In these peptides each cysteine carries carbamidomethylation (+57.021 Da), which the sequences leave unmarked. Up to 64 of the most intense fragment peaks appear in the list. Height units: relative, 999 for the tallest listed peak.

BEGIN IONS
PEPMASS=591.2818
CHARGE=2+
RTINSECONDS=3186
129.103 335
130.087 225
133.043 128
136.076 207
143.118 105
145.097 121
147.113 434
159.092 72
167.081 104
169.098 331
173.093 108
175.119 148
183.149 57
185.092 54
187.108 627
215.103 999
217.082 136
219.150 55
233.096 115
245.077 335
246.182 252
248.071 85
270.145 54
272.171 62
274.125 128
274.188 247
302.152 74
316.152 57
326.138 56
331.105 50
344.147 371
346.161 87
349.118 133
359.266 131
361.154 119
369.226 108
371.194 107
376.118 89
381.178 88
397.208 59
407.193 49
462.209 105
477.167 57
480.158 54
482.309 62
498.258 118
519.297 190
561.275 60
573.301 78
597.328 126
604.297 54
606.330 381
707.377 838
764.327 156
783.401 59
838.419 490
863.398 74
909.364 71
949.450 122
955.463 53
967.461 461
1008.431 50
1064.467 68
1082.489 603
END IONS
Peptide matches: {"VDEMTSCIVK": 0.99}
Modified residues: only the fixed ones | Molecular formula: C48H84N12O18S2 | Precursor error: +1.9 ppm | Cleavages seen: 9 of 9 | From protein: 27 kDa glycoprotein (Q8T113) | Organism: Bombyx mori | Order not fixed by the main ion series: none
Assigned peaks:
- y1-H2O, 129.10
- y1-NH3, 130.09
- Imm-C(cam), 133.04
- y1, 147.11
- a2, 187.11
- b2, 215.10
- int DE-CO, 217.08
- int MT, 233.10
- int DE, 245.08
- y2, 246.18
- int SC, 248.07
- int CI, 274.13
- a3, 316.15
- b3-H2O, 326.14
- b3, 344.15
- int TSC, 349.12
- y3, 359.27
- int SCI, 361.15
- int DEM, 376.12
- int DEMT, 477.17
- int MTSC, 480.16
- y4, 519.30
- y5, 606.33
- y6, 707.38
- y7, 838.42
- y8-H2O, 949.45
- y8, 967.46
- y9, 1082.49

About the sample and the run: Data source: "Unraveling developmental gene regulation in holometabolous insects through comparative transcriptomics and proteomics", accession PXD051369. Sample from Bombyx mori. The enzyme used for digestion was trypsin. Tandem mass spectra were obtained on Orbitrap Exploris 480 by means of HCD fragmentation.